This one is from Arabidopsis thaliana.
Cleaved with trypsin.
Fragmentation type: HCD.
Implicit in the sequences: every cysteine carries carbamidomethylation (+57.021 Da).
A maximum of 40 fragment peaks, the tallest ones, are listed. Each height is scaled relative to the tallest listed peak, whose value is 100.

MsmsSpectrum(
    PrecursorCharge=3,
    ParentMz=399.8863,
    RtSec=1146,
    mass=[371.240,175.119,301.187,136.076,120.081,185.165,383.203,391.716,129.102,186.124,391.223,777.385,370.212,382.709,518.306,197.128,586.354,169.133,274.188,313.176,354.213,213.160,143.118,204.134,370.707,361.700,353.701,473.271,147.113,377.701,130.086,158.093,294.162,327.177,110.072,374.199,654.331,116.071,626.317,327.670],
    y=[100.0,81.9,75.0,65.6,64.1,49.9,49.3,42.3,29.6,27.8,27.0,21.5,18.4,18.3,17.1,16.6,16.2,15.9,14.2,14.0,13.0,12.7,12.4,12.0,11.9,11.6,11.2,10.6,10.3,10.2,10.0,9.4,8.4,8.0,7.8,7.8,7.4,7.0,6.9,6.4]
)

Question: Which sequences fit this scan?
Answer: KKEMYFPVR
Reliability: 99%

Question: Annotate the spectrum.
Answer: 120.081 = imm. F, 129.102 = b2++, 136.076 = imm. Y, 158.093 = y1-NH3, 169.133 = PV-CO internal, 175.119 = y1, 186.124 = y3++, 197.128 = PV internal, 274.188 = y2, 354.213 = y3-NH3, 371.240 = y3, 518.306 = y4

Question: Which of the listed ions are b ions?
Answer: b2.

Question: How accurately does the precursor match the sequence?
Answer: Against the calculated m/z of 399.8865, the error is -0.4 ppm.

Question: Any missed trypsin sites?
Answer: 2; cleavage was missed after K1 and K2.